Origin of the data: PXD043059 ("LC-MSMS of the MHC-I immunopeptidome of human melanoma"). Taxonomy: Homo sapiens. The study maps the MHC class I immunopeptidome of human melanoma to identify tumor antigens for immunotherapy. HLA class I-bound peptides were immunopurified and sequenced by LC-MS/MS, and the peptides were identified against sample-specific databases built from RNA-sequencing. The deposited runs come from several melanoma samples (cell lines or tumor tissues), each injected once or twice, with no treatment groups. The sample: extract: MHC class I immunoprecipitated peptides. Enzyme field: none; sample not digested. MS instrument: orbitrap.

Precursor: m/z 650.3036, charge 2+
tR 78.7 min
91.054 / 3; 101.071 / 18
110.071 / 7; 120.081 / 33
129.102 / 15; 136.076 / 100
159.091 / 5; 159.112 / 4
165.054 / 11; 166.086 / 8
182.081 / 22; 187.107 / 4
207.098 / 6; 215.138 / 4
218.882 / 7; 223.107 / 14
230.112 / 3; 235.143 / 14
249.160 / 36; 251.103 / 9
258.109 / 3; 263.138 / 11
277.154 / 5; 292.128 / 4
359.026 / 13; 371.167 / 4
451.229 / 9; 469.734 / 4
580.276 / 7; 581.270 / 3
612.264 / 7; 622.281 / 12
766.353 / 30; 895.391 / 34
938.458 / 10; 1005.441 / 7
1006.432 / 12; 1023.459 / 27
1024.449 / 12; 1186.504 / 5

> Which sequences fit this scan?
LYQEWEREF
Probability correct: 99%

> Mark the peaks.
Q immonium at 101.071; F immonium at 120.081; Y immonium at 136.076; W immonium at 159.091; y(1) at 166.086; int QE-CO at 230.112; a(2) at 249.160; int QE at 258.109; b(2) at 277.154; int YQ at 292.128; y(3) at 451.229; y(4) at 580.276; y(5) at 766.353; y(6) at 895.391; y(7)-H2O at 1005.441; y(7)-NH3 at 1006.432; y(7) at 1023.459; y(8) at 1186.504

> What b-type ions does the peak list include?
b2.

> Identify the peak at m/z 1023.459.
You are looking at y(7) at m/z 1023.459, which corresponds to the last 7 residues (QEWEREF), charge 1+.

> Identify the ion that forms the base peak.
The signal at m/z 136.076 corresponds to Y immonium, namely the immonium ion of tyrosine.